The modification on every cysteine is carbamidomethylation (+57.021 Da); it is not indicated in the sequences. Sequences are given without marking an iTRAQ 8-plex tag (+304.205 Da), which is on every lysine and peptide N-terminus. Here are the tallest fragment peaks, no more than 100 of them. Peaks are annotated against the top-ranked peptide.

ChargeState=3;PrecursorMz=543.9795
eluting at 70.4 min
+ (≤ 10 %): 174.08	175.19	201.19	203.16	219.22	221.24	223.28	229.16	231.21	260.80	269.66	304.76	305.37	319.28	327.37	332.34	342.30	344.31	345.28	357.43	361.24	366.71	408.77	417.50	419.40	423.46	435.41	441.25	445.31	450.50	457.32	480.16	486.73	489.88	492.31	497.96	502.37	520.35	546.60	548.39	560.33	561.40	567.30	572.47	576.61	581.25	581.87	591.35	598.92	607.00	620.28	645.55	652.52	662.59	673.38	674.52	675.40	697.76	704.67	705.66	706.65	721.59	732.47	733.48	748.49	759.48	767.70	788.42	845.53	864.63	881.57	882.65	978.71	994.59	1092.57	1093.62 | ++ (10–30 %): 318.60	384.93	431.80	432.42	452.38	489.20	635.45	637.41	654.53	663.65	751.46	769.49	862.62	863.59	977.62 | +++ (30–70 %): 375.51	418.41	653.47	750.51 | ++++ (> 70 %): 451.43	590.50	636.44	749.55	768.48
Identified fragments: 375.51 (b3^2+) | 384.93 (y4^2+) | 418.41 (b1) | 419.40 (b1 13C) | 431.80 (b4^2+) | 451.43 (y1) | 452.38 (y1 13C) | 497.96 (y6^2+) | 590.50 (b7^2+) | 607.00 (y7^2+) | 635.45 (y3-18) | 636.44 (b2) | 637.41 (b2 13C) | 653.47 (y3) | 654.53 (y3 13C) | 732.47 (b3-17) | 733.48 (b3-17 13C) | 749.55 (b3) | 768.48 (y4) | 769.49 (y4 13C) | 862.62 (b4) | 863.59 (b4 13C) | 881.57 (y5) | 882.65 (y5 13C) | 977.62 (b5) | 978.71 (b5 13C) | 994.59 (y6) | 1092.57 (b6) | 1093.62 (b6 13C)
First choice: LW[+31.9898]LLDDSK, probability 90%
Modifications: dioxidation on W2
Chemical formula: C60[13C]14H120N16[15N]2O22
Calculated monoisotopic mass: 1628.9235 Da
Bond coverage: 7 of 7
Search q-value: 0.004

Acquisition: Species of origin: Rattus rattus. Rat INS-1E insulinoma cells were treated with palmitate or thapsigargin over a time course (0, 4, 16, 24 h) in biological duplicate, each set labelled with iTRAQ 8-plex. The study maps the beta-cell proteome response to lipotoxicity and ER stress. Sample conditions: material: INS-1E insulinoma cells; strain: INS-1E. The proteins underwent trypsin digestion. MS/MS on LTQ Orbitrap Velos, fragmentation by CID. The fragment scans are low resolution (about ±0.5 m/z).